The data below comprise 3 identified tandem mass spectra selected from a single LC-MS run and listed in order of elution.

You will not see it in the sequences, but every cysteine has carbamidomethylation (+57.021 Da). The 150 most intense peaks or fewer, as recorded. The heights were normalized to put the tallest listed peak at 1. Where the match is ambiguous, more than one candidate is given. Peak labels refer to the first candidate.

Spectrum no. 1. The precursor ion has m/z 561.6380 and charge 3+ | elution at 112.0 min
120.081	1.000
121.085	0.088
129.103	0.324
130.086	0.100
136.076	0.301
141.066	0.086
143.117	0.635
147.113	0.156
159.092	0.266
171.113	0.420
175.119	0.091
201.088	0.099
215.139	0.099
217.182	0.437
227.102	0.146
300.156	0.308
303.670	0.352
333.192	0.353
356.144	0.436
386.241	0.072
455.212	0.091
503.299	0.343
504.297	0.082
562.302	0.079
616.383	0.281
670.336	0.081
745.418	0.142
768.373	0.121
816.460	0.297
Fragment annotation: y1 +K = 147.11, y2 +W = 333.19, y4 +GI = 503.30, y5 +L = 616.38, y6 +E = 745.42, y7 +A = 816.46, b2 +AV = 171.11, b3 +E = 300.16, b7 = 768.37, y1-H2O = 129.10, y1-NH3 = 130.09, a2 = 143.12, AE internal = 201.09, PE internal = 227.10, PEE internal = 356.14, PEEV internal = 455.21, imm(W) = 159.09, y4 13C = 504.30
Suggested sequence: AVELPEEVAELGIWK, 99%
PTMs: none
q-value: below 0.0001
Source protein: 16S rRNA (Guanine(966)-N(2))-methyltransferase RsmD (rsmD, A0AAX1K0U8)
Protein's organism: Streptococcus mutans

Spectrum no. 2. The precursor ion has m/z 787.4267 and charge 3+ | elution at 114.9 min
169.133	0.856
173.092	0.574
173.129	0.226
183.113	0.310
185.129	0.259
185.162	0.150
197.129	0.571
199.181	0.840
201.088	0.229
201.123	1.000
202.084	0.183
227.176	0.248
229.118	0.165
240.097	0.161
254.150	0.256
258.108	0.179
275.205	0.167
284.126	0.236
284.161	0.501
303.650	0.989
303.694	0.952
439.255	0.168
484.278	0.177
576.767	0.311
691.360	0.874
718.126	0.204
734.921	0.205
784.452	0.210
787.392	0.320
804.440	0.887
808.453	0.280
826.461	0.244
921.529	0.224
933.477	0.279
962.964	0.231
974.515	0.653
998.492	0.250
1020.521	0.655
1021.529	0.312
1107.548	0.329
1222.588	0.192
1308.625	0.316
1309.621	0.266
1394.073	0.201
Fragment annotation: y6 = 691.36, y7 +L = 804.44, y8 +E = 933.48, y9 +S = 1020.52, y10 +S = 1107.55, y12 +SN = 1308.63, b2 +LL = 227.18, b4 +EQ = 484.28, b7 +LQT = 826.46, b7-H2O = 808.45, b8-H2O = 921.53, a2 = 199.18, y9 13C = 1021.53, y12 13C = 1309.62
Suggested sequence: LLEQLQTIISNSSELSEQTVK, 90%
PTMs: none
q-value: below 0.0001
Source protein: DUF3137 domain-containing protein (IGS65_007945, A0AAX1K1G5)
Protein's organism: Streptococcus mutans

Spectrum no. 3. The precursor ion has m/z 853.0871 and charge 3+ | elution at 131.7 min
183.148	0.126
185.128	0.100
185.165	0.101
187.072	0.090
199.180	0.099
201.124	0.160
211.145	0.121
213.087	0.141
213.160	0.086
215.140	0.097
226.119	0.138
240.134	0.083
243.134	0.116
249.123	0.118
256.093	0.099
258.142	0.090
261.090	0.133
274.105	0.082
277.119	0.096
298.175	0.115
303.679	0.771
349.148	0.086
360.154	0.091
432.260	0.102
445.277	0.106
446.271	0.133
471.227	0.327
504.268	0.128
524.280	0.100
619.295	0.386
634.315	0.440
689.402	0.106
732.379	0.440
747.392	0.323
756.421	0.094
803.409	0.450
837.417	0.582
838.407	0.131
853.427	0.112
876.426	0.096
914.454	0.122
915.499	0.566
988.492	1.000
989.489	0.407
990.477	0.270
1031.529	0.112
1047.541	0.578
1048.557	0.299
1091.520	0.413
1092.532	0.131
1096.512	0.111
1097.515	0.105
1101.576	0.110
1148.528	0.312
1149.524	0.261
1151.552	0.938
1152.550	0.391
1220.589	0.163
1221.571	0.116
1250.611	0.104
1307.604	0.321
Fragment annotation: y4 = 504.27, y5 +D = 619.30, y6 +I = 732.38, y7 +A = 803.41, y9 +GQ = 988.49, y10 +Y = 1151.55, y11 +V = 1250.61, b2 +FE = 277.12, b7 = 837.42, b9 +PL = 1047.54, b9++ = 524.28, y2-H2O = 258.14, y8-NH3 = 914.45, a2 = 249.12, LP-CO internal = 183.15, AI internal = 185.13, LP internal = 211.15, LE-CO internal = 215.14, LE internal = 243.13, ME internal = 261.09, YGQ internal = 349.15, PLME internal = 471.23, y9 13C = 989.49, y10 13C = 1152.55
Suggested sequence: FEDKFGLPLMEVYGQAIDDLEK, 90%
PTMs: none
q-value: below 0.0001
Source protein: Heme chaperone HemW (IGS65_001555, A0AAX1K3C8)
Protein's organism: Streptococcus mutans
Further peaks fit a co-eluting peptide: QKAVDTLGEEAAAVFDAHLMVLADPEMIGQIK, charge 4, m/z 853.45; its peaks: y4 = 445.28, y6 = 689.40, b7 = 756.42, y8 = 915.50

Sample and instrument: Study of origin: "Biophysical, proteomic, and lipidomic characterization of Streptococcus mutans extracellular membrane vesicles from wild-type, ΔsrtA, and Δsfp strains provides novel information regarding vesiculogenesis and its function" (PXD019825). The sample was sourced from Streptococcus mutans serotype C. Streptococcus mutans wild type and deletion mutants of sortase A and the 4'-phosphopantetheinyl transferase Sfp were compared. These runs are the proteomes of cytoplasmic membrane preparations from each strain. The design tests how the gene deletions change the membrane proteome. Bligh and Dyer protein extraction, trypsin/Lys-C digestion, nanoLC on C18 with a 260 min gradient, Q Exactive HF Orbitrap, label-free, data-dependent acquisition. Conditions of this sample: material: cytoplasmic membrane; medium: Terleckyj defined medium; genotype: wild type. The protein sample was treated with trypsin for digestion. Note that the instrument was Q Exactive HF.